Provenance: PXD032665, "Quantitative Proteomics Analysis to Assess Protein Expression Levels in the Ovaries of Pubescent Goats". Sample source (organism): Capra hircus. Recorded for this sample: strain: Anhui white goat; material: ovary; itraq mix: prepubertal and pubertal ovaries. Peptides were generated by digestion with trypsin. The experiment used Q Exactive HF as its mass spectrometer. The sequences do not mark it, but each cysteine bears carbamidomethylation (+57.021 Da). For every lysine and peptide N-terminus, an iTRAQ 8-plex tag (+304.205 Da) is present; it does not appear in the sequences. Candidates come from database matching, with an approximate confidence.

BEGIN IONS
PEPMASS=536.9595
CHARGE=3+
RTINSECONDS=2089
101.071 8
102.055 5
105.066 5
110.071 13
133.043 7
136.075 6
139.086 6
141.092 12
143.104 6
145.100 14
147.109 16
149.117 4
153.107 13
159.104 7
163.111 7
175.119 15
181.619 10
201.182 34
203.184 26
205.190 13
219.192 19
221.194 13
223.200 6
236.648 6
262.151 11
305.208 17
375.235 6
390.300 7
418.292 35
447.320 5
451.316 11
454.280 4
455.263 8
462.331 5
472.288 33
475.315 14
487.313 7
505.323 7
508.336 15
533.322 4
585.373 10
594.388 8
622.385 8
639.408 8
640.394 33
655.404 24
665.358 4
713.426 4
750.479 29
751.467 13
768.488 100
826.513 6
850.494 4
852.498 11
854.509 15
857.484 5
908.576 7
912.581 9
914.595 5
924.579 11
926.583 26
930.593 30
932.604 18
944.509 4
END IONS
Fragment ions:
mz,ion
175.119,y1 +R
375.235,y3 +TV
472.288,y4 +P
236.648,y4²⁺
585.373,y5 +L
713.426,y6 +Q
857.484,y8 +GS
944.509,y9 +S
418.292,b1 +I
505.323,b2 +S
665.358,b3 +C
454.280,y4-H2O
455.263,y4-NH3
487.313,b2-H2O
390.300,a1
101.071,Imm-Q
133.043,Imm-C(cam)
Plausible peptides: {"ISCSGSQLPTVR": "99%"}
Modifications: only the fixed ones
Precursor error: -2.6 ppm
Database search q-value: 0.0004